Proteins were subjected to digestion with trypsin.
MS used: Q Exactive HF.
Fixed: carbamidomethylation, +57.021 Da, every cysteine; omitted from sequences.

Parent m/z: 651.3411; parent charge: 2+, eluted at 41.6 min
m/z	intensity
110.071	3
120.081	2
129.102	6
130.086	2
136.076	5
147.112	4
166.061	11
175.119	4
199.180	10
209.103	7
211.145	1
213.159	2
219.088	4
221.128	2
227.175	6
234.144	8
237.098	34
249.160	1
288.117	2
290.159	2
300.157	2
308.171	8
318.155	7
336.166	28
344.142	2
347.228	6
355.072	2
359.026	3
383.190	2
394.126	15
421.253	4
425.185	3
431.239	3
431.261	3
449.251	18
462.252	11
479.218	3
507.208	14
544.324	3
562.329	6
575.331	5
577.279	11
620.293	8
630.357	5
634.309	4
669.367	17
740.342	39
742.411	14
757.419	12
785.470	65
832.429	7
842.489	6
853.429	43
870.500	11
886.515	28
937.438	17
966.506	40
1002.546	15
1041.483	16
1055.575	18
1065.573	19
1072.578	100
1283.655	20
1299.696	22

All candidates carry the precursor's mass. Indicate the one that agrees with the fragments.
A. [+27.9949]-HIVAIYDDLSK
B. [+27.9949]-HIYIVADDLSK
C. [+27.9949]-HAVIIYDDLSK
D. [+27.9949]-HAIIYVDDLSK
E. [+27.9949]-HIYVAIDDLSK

Select C ([+27.9949]-HAVIIYDDLSK). Matching b and y ions: 10 for A, 6 for B, 14 for C, 8 for D and 6 for E.

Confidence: fairly confident
Labelled peaks:
immonium H 110.07
y1-H2O 129.10
y1-NH3 130.09
immonium Y 136.08
y1 147.11
b1 166.06
internal-II-CO 199.18
a2 209.10
internal-VI 213.16
b2-H2O 219.09
internal-II 227.18
y2 234.14
b2 237.10
a3 308.17
b3-H2O 318.16
b3 336.17
internal-DDL 344.14
y3 347.23
internal-YDD 394.13
a4 421.25
b4-H2O 431.24
b4 449.25
y4 462.25
internal-IYDD 507.21
b5-H2O 544.32
b5 562.33
y5 577.28
y6 740.34
y7 853.43
b8-H2O 937.44
y8 966.51
y9 1065.57